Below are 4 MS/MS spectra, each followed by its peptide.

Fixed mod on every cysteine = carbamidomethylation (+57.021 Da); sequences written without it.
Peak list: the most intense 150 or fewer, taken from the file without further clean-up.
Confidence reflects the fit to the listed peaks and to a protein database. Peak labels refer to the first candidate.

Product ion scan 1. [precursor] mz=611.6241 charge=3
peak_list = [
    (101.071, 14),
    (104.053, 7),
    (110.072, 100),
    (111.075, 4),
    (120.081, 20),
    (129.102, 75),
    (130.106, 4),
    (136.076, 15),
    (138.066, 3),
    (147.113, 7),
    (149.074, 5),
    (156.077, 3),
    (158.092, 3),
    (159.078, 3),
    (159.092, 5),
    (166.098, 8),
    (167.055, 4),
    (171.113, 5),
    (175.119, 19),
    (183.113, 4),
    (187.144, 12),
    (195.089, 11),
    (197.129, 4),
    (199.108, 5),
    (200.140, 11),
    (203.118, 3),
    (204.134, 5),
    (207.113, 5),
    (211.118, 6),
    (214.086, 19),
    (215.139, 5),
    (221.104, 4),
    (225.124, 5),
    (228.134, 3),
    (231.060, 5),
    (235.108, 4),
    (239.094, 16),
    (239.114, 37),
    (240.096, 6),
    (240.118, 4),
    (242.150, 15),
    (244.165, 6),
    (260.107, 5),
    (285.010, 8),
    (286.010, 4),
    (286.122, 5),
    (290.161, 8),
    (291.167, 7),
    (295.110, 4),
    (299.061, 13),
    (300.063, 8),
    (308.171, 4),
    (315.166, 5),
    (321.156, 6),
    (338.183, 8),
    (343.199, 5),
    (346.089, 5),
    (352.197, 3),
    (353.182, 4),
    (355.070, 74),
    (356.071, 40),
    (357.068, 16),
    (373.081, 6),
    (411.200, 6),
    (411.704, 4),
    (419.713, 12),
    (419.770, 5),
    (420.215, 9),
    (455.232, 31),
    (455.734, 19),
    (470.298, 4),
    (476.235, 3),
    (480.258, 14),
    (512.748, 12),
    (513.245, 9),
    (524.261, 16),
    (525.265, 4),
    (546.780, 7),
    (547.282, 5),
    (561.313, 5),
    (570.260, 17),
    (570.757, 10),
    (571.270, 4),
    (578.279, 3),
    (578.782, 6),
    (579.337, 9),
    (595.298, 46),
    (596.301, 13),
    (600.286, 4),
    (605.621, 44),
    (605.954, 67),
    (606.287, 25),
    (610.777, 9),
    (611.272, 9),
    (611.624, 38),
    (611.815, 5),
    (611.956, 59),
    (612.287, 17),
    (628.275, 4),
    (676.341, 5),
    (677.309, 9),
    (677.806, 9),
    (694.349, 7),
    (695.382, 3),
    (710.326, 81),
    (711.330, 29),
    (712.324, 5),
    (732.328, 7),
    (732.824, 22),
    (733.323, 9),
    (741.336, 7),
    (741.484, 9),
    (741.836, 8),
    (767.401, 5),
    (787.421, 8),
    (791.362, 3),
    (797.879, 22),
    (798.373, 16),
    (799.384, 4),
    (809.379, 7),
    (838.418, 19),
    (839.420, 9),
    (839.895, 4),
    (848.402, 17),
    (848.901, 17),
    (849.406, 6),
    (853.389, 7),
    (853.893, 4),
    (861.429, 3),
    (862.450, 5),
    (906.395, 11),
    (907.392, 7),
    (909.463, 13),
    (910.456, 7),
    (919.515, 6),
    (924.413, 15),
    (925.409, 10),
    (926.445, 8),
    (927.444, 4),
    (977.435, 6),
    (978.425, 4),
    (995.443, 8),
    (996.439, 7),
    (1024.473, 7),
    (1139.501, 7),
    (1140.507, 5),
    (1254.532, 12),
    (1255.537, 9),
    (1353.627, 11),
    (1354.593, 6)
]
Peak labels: 175.119: y1 +R | 338.183: y2 +Y | 524.261: y3 +W | 595.298: y4 +A | 710.326: y5 +D | 838.418: y6 +K | 419.713: y6++ | 909.463: y7 +A | 455.232: y7++ | 1024.473: y8 +D | 512.748: y8++ | 1139.501: y9 +D | 570.260: y9++ | 1254.532: y10 +D | 677.309: y11++ +V | 741.336: y12++ +Q | 797.879: y13++ +L | 848.402: y14++ +T | 239.114: b2 +HT | 352.197: b3 +L | 480.258: b4 +Q | 290.161: b5++ +V | 694.349: b6 +D | 809.379: b7 +D | 924.413: b8 +D | 995.443: b9 +A | 158.092: y1-NH3 | 321.156: y2-NH3 | 578.279: y4-NH3 | 411.200: y6-NH3++ | 732.328: y12-H2O++ | 732.824: y12-NH3++ | 839.895: y14-NH3++ | 221.104: b2-H2O | 561.313: b5-H2O | 676.341: b6-H2O | 791.362: b7-H2O | 906.395: b8-H2O | 977.435: b9-H2O | 978.425: b9-NH3 | 211.118: a2 | 605.621: precursor-H2O+++ | 605.954: precursor-NH3+++ | 611.624: precursor+++ | 187.144: int. TL-CO | 197.129: int. TL-H2O | 200.140: int. AK | 215.139: int. TL | 228.134: int. QV | 231.060: int. DD | 242.150: int. LQ | 315.166: int. DAK | 343.199: int. TLQ | 346.089: int. DDD | 101.071: Imm-Q | 110.072: Imm-H | 136.076: Imm-Y | 159.092: Imm-W | 111.075: Imm-H iso1 | 240.118: b2 iso1 | 411.704: y6-NH3++ iso1 | 420.215: y6++ iso1 | 455.734: y7++ iso1 | 513.245: y8++ iso1 | 525.265: y3 iso1 | 570.757: y9++ iso1 | 596.301: y4 iso1 | 606.287: precursor-NH3+++ iso1 | 611.956: precursor+++ iso1 | 612.287: precursor+++ iso2 | 677.806: y11++ iso1 | 711.330: y5 iso1 | 733.323: y12-NH3++ iso1 | 741.836: y12++ iso1 | 839.420: y6 iso1 | 848.901: y14++ iso1 | 849.406: y14++ iso2 | 907.392: b8-H2O iso1 | 925.409: b8 iso1 | 996.439: b9 iso1 | 1140.507: y9 iso1 | 1255.537: y10 iso1
Plausible peptides: {"HTLQVDDDAKDAWYR": 0.99}
Matched intensity: 66%
Source protein: Maleylacetoacetate isomerase (maiA, A0AAW9CTH0)
Taxon: Burkholderia thailandensis
Neutral mass: 1831.850 Da

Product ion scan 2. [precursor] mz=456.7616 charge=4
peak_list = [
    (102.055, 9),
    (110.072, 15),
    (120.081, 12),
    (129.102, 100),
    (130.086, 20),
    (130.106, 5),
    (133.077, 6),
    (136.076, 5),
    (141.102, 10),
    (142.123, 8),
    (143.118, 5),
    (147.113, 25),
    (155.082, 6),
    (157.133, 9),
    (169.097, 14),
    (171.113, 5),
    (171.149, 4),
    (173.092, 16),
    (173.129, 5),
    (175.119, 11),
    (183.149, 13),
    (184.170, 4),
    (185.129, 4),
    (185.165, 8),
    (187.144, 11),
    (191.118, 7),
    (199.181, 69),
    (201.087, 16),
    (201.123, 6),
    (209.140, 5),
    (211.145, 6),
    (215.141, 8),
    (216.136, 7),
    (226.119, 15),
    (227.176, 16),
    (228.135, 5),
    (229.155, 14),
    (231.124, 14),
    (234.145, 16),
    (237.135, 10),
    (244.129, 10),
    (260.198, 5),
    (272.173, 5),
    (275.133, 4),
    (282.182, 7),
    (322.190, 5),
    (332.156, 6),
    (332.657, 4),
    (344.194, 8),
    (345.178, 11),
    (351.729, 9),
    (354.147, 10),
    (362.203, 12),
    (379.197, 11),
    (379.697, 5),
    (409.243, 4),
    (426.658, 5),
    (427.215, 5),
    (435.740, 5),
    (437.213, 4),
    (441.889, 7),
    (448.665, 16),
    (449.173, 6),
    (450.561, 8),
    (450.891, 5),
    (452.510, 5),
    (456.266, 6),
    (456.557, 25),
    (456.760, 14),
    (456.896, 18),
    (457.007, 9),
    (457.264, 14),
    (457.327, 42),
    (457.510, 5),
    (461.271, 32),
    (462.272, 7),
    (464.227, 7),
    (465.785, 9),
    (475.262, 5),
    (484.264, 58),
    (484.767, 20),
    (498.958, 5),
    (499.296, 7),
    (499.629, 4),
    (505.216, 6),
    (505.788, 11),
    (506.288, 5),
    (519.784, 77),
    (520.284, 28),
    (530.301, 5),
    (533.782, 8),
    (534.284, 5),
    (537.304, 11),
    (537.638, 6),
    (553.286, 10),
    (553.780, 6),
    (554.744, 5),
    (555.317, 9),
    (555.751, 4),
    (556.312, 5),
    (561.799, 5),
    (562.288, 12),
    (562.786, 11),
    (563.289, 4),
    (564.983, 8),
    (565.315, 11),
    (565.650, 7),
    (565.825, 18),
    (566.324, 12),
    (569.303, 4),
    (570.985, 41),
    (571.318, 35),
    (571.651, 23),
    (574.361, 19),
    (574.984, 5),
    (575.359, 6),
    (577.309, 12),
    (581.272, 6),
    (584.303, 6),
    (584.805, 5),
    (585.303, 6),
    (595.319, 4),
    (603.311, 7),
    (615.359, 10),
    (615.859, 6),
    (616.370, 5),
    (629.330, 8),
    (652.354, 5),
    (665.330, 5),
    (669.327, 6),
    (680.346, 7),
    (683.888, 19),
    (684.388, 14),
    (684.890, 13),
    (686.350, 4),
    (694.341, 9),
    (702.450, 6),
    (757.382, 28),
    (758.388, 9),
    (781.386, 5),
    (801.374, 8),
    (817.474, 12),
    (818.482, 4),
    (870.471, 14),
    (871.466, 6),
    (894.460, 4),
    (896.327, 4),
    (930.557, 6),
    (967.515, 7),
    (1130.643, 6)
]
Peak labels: 147.113: y1 +K | 234.145: y2 +S | 362.203: y3 +Q | 461.271: y4 +V | 574.361: y5 +L | 702.450: y6 +K | 351.729: y6++ | 817.474: y7 +D | 409.243: y7++ | 930.557: y8 +I | 465.785: y8++ | 530.301: y9++ +E | 1130.643: y10 +A | 565.825: y10++ | 615.359: y11++ +V | 683.888: y12++ +H | 498.958: y13+++ +K | 537.304: y14+++ +D | 570.985: y15+++ +T | 215.141: b2 +LT | 595.319: b5 +DKH | 894.460: b8 +VAE | 561.799: b10++ +ID | 129.102: y1-H2O | 130.086: y1-NH3 | 216.136: y2-H2O | 344.194: y3-H2O | 345.178: y3-NH3 | 173.092: y3-NH3++ | 577.309: b5-H2O | 553.286: b10-NH3++ | 187.144: a2 | 452.510: precursor-NH3++++ | 456.760: precursor++++ | 437.213: int. HVAE | 102.055: Imm-E | 110.072: Imm-H | 130.106: y1-H2O iso1 | 457.007: precursor++++ iso1 | 462.272: y4 iso1 | 499.296: y13+++ iso1 | 499.629: y13+++ iso2 | 537.638: y14+++ iso1 | 566.324: y10++ iso1 | 571.318: y15+++ iso1 | 571.651: y15+++ iso2 | 575.359: y5 iso1 | 615.859: y11++ iso1 | 684.388: y12++ iso1 | 684.890: y12++ iso2 | 818.482: y7 iso1
Plausible peptides: {"LTDKHVAEIDKLVQSK": 0.99}
Matched intensity: 40%
Source protein: Ribosome-recycling factor (frr, Q2SWZ5)
Taxon: Burkholderia thailandensis
Neutral mass: 1823.017 Da

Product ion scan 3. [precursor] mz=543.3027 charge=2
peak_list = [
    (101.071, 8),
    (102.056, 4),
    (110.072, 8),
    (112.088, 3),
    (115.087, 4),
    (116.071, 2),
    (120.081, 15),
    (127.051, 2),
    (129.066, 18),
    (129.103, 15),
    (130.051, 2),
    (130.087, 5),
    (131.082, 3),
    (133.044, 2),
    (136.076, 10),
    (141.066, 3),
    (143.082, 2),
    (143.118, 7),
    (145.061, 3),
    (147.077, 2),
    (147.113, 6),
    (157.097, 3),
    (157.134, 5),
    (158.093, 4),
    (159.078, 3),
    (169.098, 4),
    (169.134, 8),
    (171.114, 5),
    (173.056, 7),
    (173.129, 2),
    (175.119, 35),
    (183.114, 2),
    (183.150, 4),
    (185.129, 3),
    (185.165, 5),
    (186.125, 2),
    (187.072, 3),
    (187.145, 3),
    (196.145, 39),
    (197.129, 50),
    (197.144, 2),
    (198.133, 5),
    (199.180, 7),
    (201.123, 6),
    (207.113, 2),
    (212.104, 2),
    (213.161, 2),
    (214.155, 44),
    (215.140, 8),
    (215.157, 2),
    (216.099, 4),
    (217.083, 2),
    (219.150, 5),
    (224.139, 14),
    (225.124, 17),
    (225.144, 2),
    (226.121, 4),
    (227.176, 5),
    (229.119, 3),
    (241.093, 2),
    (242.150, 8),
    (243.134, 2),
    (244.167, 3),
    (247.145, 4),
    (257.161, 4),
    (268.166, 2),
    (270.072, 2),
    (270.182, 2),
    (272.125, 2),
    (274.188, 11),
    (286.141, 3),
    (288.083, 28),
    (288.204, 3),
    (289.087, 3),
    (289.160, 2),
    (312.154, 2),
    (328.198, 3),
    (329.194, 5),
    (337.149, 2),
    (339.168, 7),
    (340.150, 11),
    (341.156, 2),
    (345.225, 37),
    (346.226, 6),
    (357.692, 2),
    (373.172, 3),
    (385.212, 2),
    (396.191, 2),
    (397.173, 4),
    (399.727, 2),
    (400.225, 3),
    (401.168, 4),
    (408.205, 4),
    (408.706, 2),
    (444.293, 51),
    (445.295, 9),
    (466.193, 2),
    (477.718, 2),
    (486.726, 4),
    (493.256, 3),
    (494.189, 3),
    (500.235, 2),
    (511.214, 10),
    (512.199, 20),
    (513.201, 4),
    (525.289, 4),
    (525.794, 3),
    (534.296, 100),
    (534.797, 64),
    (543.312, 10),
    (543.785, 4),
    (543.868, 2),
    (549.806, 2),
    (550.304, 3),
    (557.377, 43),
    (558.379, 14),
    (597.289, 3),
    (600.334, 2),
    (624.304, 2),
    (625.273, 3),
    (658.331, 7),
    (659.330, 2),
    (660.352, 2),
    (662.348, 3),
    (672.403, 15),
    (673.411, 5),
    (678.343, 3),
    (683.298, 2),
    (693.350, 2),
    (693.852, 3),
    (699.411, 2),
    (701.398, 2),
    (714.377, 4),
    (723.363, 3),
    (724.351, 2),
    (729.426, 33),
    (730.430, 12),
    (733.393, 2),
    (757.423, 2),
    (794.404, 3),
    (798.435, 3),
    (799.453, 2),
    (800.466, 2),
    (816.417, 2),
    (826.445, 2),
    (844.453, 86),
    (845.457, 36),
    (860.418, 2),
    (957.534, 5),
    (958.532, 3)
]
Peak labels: 175.119: y1 +R | 274.188: y2 +V | 345.225: y3 +A | 444.293: y4 +V | 557.377: y5 +I | 672.403: y6 +D | 729.426: y7 +G | 844.453: y8 +D | 957.534: y9 +I | 242.150: b2 +QI | 158.093: y1-NH3 | 257.161: y2-NH3 | 328.198: y3-NH3 | 826.445: y8-H2O | 224.139: b2-H2O | 225.124: b2-NH3 | 339.168: b3-H2O | 340.150: b3-NH3 | 396.191: b4-H2O | 397.173: b4-NH3 | 511.214: b5-H2O | 512.199: b5-NH3 | 624.304: b6-H2O | 723.363: b7-H2O | 724.351: b7-NH3 | 794.404: b8-H2O | 101.071: a1 | 214.155: a2 | 534.296: precursor-H2O++ | 143.118: int. VA-CO | 145.061: int. DG-CO | 171.114: int. VA | 173.056: int. DG | 185.165: int. IV-CO | 201.123: int. ID-CO | 213.161: int. IV | 229.119: int. ID | 270.182: int. VAV | 286.141: int. IDG | 288.083: int. DGD | 401.168: int. IDGD | 112.088: Imm-R-NH3 | 215.157: a2 iso1 | 225.144: b2-H2O iso1 | 289.087: int. DGD iso1 | 341.156: b3-NH3 iso1 | 346.226: y3 iso1 | 445.295: y4 iso1 | 513.201: b5-NH3 iso1 | 534.797: precursor-H2O++ iso1 | 558.379: y5 iso1 | 673.411: y6 iso1 | 730.430: y7 iso1 | 845.457: y8 iso1 | 958.532: y9 iso1
Plausible peptides: {"QIDGDIVAVR": 0.99}
Matched intensity: 66%
Source protein: Phosphoribosylformylglycinamidine synthase (purL, A0AAW9D2S8)
Taxon: Burkholderia thailandensis
Neutral mass: 1084.591 Da

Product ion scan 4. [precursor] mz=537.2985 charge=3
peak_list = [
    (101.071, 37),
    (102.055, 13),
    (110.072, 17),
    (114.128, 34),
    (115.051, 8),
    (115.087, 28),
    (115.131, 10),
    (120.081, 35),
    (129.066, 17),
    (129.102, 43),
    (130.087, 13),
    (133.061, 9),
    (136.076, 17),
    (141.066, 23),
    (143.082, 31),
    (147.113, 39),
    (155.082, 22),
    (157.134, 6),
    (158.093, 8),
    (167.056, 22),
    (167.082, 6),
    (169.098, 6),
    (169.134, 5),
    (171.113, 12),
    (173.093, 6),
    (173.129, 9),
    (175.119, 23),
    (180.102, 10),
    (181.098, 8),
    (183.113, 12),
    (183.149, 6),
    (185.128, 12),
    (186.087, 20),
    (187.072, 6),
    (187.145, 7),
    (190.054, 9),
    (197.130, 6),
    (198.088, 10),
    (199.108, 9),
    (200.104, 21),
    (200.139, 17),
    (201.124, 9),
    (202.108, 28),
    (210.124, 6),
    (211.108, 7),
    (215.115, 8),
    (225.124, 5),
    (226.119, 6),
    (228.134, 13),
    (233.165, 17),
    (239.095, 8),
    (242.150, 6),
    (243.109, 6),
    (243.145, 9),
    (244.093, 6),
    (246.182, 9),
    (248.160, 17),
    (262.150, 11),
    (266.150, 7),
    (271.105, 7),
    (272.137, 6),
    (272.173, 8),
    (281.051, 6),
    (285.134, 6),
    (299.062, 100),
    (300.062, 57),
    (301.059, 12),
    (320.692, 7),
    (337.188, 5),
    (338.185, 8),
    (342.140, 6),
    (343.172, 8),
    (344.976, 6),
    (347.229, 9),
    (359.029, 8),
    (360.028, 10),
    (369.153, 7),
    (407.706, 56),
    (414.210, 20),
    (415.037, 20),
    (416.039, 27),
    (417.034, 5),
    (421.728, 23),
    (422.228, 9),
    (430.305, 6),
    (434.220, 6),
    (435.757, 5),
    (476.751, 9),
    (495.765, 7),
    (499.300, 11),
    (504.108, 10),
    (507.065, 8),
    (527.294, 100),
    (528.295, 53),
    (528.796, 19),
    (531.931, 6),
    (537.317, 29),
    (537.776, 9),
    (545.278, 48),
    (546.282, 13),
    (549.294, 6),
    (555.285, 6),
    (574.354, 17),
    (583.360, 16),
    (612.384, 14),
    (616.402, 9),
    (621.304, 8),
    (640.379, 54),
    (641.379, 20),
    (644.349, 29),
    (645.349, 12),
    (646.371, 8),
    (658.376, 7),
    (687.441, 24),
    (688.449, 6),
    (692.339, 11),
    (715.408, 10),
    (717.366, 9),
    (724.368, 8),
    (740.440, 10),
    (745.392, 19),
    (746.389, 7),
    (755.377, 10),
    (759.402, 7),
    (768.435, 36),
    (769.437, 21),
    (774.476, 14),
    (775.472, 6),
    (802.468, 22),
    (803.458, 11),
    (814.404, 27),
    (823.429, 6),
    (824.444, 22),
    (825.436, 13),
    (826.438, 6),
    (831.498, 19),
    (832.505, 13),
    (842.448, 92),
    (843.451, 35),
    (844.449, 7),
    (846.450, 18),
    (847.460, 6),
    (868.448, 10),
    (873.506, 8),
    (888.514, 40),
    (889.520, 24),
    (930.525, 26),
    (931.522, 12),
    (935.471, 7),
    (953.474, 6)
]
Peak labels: 175.119: y1 +R | 545.278: y5 | 644.349: y6 +V | 745.392: y7 +T | 842.448: y8 +P | 421.728: y8++ | 343.172: b3 +RAD | 414.210: b4 +A | 527.294: b5 +L | 640.379: b6 +L | 320.692: b6++ | 768.435: b7 +Q | 158.093: y1-NH3 | 824.444: y8-H2O | 953.474: y9-NH3 | 476.751: y9-H2O++ | 499.300: a5 | 612.384: a6 | 740.440: a7 | 101.071: Imm-Q | 422.228: y8++ iso1 | 528.295: b5 iso1 | 546.282: y5 iso1 | 641.379: b6 iso1 | 645.349: y6 iso1 | 746.389: y7 iso1 | 769.437: b7 iso1 | 843.451: y8 iso1 | 844.449: y8 iso2
Plausible peptides: {"RADALLQPTVGNQAR": 0.99}
Matched intensity: 31%
Source protein: Copper/zinc superoxide dismutase family protein (C7S16_2538, A0AAW9D454)
Taxon: Burkholderia thailandensis
Neutral mass: 1608.874 Da

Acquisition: The study covers Homo sapiens and Burkholderia thailandensis. The study applies BONCAT labelling (azidonorleucine incorporated through an engineered methionyl-tRNA synthetase, then biotin click chemistry and streptavidin enrichment) to Burkholderia thailandensis. It profiles the bacterial proteome during infection of A549 human lung epithelial cells and compares it with bacterial monoculture in LB. Input lysates and enriched eluates were analysed, with three biological replicates per condition for the quantitative comparison. Click reaction with biotin-alkyne and streptavidin enrichment; short SDS-PAGE lane cut into 10 bands, in-gel trypsin digestion; nanoLC C18 coupled to Q Exactive, data-dependent top-15, label-free spectral counting. The proteins had been digested by trypsin. Data were collected on Q Exactive.